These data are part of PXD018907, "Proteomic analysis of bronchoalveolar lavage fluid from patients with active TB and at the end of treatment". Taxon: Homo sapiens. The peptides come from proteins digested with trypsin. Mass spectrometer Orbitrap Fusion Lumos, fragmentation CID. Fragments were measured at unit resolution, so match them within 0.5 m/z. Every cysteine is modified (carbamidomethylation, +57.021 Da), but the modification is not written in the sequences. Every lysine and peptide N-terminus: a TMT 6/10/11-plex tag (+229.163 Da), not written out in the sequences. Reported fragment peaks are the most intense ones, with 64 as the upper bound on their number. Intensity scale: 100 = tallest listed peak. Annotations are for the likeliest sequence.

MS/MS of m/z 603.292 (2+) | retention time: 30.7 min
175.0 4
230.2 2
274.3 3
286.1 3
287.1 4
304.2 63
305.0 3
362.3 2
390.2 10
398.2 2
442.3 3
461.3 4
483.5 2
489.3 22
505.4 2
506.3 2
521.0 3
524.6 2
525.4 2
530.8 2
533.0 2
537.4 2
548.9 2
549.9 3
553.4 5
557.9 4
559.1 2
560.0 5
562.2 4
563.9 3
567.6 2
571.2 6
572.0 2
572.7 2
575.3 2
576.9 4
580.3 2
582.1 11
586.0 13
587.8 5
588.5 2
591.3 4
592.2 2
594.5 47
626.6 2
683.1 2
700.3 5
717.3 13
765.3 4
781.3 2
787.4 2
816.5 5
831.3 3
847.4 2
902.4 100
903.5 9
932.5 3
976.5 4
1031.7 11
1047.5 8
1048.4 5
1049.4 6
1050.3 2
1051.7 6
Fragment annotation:
mz,ion
175.0,y1
304.2,y2
717.3,y6
816.5,y7
390.2,b1
489.3,b2
586.0,b3
787.4,b5
902.4,b6
1031.7,b7
286.1,y2-H2O
287.1,y2-NH3
362.3,a1
461.3,a2
594.5,prec-H2O^2
903.5,b6 isotope
Proposed peptide: CVPNSN[+0.9840]ER
Probability correct: 99%
Not ruled out: none
Mods: deamidation on N6 | Formula: C45[13C]4H81N14[15N]O18S | Calculated monoisotopic mass: 1204.5709 Da | Intensity explained: 67% | Bonds covered: 6 of 7